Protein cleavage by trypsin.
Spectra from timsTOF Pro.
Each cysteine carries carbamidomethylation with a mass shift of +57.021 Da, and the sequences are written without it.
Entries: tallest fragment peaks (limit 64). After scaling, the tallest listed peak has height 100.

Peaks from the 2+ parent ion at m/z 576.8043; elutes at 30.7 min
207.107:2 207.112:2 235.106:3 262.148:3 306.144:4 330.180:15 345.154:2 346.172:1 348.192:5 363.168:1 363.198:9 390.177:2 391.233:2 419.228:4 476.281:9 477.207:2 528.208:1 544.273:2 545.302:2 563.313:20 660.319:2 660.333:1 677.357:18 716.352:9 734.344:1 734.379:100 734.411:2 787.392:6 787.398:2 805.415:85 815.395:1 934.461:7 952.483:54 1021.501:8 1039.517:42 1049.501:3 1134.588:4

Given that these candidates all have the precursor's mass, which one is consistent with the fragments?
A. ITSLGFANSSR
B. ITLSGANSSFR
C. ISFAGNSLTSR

Select C (ISFAGNSLTSR).

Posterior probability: 99%
Fragment ions: 734.379 (y(7)); 805.415 (y(8)); 952.483 (y(9)); 1039.517 (y(10)); 563.313 (y(5)); 677.357 (y(6)); 330.180 (b(3)-H2O); 363.198 (y(3)); 476.281 (y(4)); 1021.501 (y(10)-H2O); 348.192 (b(3)); 306.144 (int. SFA); 419.228 (b(4)); 235.106 (int. SF); 262.148 (y(2)); 545.302 (y(5)-H2O); 391.233 (a(4)); 787.398 (y(8)-H2O); 390.177 (int. FAGN); 207.112 (int. SF-CO); 363.168 (int. SFAG); 346.172 (y(3)-NH3); 660.333 (y(6)-NH3)